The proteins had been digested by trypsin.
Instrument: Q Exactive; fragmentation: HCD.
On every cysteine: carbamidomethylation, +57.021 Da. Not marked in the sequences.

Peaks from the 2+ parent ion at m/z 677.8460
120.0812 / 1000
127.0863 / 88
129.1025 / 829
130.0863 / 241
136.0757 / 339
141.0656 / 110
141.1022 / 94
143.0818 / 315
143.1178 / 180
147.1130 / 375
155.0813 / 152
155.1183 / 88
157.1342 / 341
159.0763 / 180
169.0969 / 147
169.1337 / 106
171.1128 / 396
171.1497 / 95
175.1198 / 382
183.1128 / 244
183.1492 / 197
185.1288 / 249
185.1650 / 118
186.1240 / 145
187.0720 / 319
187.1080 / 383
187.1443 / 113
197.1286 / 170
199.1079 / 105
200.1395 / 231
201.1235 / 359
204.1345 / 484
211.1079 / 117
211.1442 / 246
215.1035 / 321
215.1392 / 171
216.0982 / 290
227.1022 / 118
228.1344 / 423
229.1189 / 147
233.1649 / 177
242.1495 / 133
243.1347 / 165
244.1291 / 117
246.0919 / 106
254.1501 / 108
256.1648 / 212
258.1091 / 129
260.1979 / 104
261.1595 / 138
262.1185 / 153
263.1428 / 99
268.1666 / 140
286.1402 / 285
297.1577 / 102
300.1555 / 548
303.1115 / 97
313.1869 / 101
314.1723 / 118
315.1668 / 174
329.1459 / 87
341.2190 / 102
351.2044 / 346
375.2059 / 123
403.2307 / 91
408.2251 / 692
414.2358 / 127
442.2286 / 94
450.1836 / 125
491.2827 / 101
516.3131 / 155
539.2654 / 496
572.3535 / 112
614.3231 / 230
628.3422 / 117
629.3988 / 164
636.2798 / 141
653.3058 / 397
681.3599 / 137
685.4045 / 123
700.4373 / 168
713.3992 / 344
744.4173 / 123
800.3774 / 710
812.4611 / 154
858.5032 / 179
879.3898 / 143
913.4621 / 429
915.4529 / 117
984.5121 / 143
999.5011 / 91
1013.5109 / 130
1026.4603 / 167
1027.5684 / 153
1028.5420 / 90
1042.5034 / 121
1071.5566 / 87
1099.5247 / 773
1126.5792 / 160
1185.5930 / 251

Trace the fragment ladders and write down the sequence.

Taking the precursor at m/z 677.8460 with its charge of 2+, we get a neutral mass of 1353.677 Da.

From the C-terminus, the y series, with water plus one proton (19.018) as its origin:
y1 147.1130: +128.0952 = K
y2 204.1345: +57.0215 = G
y3 351.2044: +147.0699 = F
y4 408.2251: +57.0207 = G
y5 539.2654: +131.0403 = M
y6 653.3058: +114.0404 = N
y7 800.3774: +147.0716 = F
y8 913.4621: +113.0847 = L/I
y9 1042.5034: +129.0413 = E
y10 1099.5247: +57.0213 = G
Going from the last y ion to the whole peptide (MH+): 255.16 = tentatively R + V, order unknown

Reading from the N-terminal end, the b series starts at a proton (1.007):
b2 143.0818: +142.0745 = a mass that would fit A + A
b3 256.1648: +113.0830 = L/I
b4 313.1869: +57.0221 = G
b5 442.2286: +129.0417 = E

These singly charged ions give only part of the sequence: [142.0745]LGELFNMGFGK. L is written for L/I.

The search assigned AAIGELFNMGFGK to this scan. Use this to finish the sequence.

142.0745 = AA (calculated 142.074)
Its calculated mass is 1353.675 Da, and the precursor gives 1353.677.

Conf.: 0.99
Ions assigned: imm. F (120.0812), y1-H2O (129.1025), y10 (1099.5247), y7 (800.3774), y4 (408.2251), internal IGE (300.1555), y5 (539.2654), y2 (204.1345), y8 (913.4621), y6 (653.3058), y2-NH3 (187.1080), y1 (147.1130), y3 (351.2044), b2 (143.0818), y1-NH3 (130.0863), b3 (256.1648), internal GFG (262.1185), y2-H2O (186.1240), y6-NH3 (636.2798), internal AIG (242.1495), a5 (414.2358), internal FNMG (450.1836), internal LFN (375.2059), y9 (1042.5034), b4 (313.1869), internal NMG (303.1115), b5 (442.2286)